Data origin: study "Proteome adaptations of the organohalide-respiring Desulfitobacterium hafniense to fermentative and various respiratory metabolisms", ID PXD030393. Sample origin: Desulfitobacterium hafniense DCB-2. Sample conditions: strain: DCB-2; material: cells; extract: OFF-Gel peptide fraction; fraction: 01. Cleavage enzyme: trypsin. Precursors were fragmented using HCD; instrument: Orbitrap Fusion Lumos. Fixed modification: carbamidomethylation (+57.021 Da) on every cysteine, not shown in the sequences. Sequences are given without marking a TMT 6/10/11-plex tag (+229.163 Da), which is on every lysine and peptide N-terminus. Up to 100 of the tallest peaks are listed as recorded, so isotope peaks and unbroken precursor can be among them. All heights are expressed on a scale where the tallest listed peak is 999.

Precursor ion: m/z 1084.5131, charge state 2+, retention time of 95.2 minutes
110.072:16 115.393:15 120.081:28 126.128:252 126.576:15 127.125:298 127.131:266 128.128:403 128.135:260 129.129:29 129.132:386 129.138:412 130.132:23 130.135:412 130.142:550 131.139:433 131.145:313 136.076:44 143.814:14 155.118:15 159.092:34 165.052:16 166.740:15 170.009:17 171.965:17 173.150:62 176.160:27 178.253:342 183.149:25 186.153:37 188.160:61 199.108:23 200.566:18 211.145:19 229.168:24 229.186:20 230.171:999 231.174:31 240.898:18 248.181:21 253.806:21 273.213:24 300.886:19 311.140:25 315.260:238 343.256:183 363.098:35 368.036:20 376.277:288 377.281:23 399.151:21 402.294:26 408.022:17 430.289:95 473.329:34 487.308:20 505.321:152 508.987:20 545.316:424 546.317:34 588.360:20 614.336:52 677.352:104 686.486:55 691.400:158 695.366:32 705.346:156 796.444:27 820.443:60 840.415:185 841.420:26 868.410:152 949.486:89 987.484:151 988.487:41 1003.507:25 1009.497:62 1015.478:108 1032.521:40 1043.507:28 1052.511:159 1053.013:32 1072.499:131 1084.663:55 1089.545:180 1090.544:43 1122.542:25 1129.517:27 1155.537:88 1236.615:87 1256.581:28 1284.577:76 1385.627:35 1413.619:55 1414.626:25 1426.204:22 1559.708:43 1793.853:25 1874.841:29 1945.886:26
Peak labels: 376.277 y1+ +K, 505.321 y2+ +E, 691.400 y3+ +W, 820.443 y4+ +E, 949.486 y5+ +E, 343.256 b1+ +I, 430.289 b2+ +S, 545.316 b3+ +D, 705.346 b4+ +C, 868.410 b5+ +Y, 1015.478 b6+ +F, 1072.499 b7+ +G, 487.308 y2-H2O+, 1032.521 y6-CH4SO+, 1089.545 y7-CH4SO+, 1236.615 y8-CH4SO+, 1559.708 y10-CH4SO+, 1155.537 b8-CH4SO+, 1284.577 b9-CH4SO+, 1413.619 b10-CH4SO+, 315.260 a1+, 402.294 a2+, 677.352 a4+, 840.415 a5+, 987.484 a6+, 1052.511 parent-CH4SO++, 363.098 int SDC, 120.081 immonium F, 136.076 immonium Y, 159.092 immonium W, 230.171 cleaved tag, 126.128 reporter, 127.125 reporter, 127.131 reporter, 128.128 reporter, 128.135 reporter, 129.129 reporter, 129.132 reporter, 129.138 reporter, 130.132 reporter, 130.135 reporter, 130.142 reporter, 131.139 reporter, 131.145 reporter, 231.174 cleaved tag iso1, 377.281 y1+ iso1, 546.317 b3+ iso1, 841.420 a5+ iso1, 988.487 a6+ iso1, 1053.013 parent-CH4SO++ iso1, 1090.544 y7-CH4SO+ iso1, 1414.626 b10-CH4SO+ iso1
Best candidate: ISDCYFGM[Oxidation]EEWEK
Conf.: almost certain
Modifications: oxidation on M8; Molecular formula: C91[13C]8H144N18[15N]2O30S2; Bond coverage: 12 of 12; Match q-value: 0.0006; Organism: Desulfitobacterium hafniense; Precursor neutral mass: 2167.012 Da; Peptide ends: one end was not made by the enzyme